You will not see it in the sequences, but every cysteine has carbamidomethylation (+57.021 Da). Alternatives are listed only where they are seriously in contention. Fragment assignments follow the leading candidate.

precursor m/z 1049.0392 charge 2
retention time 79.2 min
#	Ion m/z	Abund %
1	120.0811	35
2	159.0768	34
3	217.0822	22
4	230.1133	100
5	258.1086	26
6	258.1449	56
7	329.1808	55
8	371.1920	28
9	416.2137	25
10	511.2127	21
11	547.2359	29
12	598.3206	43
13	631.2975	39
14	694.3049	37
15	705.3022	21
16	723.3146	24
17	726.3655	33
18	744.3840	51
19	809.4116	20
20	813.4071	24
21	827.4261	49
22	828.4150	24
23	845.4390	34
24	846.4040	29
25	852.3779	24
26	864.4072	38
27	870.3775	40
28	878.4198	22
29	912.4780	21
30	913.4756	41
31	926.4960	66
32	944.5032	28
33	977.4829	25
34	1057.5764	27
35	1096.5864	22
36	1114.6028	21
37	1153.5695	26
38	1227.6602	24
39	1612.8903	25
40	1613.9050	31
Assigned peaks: 120.0811 = immonium F, 159.0768 = y2-18, 217.0822 = int SE, 230.1133 = b2, 258.1449 = y3-18, 329.1808 = b3, 416.2137 = b4, 631.2975 = b7, 705.3022 = y8-18, 723.3146 = y8, 726.3655 = b8-18, 744.3840 = b8, 827.4261 = b9-18, 828.4150 = b9-17, 845.4390 = b9, 852.3779 = y9-18, 870.3775 = y9, 926.4960 = b10-18, 944.5032 = b10, 1057.5764 = b11, 1096.5864 = b12-18, 1114.6028 = b12, 1153.5695 = y12
Leading candidate: TQVSSGALTVIGLFGSSSEVGT
Reliability: near certain
Modified residues: none
Chemical formula: C90H149N23O34
Calculated mass: 2096.0637 Da
Explained intensity: 64%
Cleavage: one end was not made by the enzyme
Stretches of unproven order: T1-Q2, S5-A7, G15-T22

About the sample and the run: The protease here was trypsin. Fragmentation was done with HCD.